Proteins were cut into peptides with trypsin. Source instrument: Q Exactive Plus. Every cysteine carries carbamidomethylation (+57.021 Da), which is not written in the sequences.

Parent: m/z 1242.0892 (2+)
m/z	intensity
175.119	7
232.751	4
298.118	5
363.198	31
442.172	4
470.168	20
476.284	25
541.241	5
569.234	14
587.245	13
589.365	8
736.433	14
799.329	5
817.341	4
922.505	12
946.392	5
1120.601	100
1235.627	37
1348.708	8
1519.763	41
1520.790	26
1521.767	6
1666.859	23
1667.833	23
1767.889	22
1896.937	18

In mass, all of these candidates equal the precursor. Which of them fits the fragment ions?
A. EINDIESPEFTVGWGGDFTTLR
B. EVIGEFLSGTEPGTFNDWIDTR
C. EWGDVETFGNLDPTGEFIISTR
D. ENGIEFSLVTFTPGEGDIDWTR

C fits best. In terms of matched b and y ions, the counts are 1 for A, 1 for B, 15 for C and 1 for D.

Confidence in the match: 99%
Ion assignments:
1120.601: y10
1519.763: y14
1235.627: y11
363.198: y3
476.284: y4
1666.859: y15
1767.889: y16
470.168: b4-H2O
1896.937: y17
569.234: b5-H2O
736.433: y6
587.245: b5
922.505: y8
589.365: y5
1348.708: y12
175.119: y1
946.392: b8-H2O
799.329: b7-H2O
298.118: b2-H2O
817.341: b7